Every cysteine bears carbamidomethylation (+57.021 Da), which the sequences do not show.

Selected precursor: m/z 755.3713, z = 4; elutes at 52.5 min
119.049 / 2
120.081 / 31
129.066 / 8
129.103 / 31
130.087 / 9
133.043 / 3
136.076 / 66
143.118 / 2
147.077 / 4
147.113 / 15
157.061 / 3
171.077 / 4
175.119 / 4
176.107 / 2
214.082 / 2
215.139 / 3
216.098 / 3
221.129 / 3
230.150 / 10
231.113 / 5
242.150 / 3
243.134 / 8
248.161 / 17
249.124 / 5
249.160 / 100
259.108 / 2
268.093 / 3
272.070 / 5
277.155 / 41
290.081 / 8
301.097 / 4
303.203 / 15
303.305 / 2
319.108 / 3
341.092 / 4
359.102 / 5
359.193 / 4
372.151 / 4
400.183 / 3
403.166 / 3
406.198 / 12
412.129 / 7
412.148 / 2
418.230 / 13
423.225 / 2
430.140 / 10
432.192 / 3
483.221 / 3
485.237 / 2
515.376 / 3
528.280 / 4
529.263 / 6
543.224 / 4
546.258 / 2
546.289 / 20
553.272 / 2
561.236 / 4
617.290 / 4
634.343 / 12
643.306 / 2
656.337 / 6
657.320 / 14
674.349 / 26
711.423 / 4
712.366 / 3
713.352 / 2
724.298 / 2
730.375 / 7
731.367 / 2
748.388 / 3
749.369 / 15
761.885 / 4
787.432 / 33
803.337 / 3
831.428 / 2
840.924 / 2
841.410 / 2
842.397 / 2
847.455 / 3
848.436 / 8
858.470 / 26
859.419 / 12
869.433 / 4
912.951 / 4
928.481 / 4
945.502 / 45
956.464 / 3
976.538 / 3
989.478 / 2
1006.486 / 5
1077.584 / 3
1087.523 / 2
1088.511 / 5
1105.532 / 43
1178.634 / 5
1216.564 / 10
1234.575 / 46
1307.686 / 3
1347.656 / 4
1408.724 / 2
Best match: TKSENGLEFTSSGSANTETTKVN[Deamidated]GSLETK (very strong, 98%)
Modifications: deamidation on N23; Chemical formula: C124H204N34O53; Theoretical neutral mass: 3017.4313 Da; Share of listed intensity explained: 24%; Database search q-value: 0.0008; Organism: Mus musculus; Precursor neutral mass: 3017.456 Da; Order taken from the database: T1-K2, S3-G6, S14-A15, G24-E27
Matched peaks: 147.113 (y1), 248.161 (y2), 634.343 (y6), 749.369 (y7), 848.436 (y8), 976.538 (y9), 1077.584 (y10), 1178.634 (y11), 1307.686 (y12), 1408.724 (y13), 761.885 (y14^2), 840.924 (y16^2), 869.433 (y17^2), 912.951 (y18^2), 956.464 (y19^2), 230.150 (b2), 617.290 (b6), 730.375 (b7), 859.419 (b8), 1006.486 (b9), 129.103 (y1-H2O), 130.087 (y1-NH3), 359.193 (y3-H2O), 731.367 (y7-H2O), 712.366 (b7-H2O), 713.352 (b7-NH3), 841.410 (b8-H2O), 842.397 (b8-NH3), 831.428 (a8), 216.098 (int(GSA)), 120.081 (immonium F)

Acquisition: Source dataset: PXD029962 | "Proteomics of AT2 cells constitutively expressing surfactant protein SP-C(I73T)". Species sampled: Mus musculus. Conditions of this sample: strain: C57BL/6J; material: isolated lung alveolar type 2 cells; genotype: Sftpc I73T knock-in (I73T/CreERT). The digesting enzyme was trypsin. Instrument used: Q Exactive HF. Fragmentation used: HCD.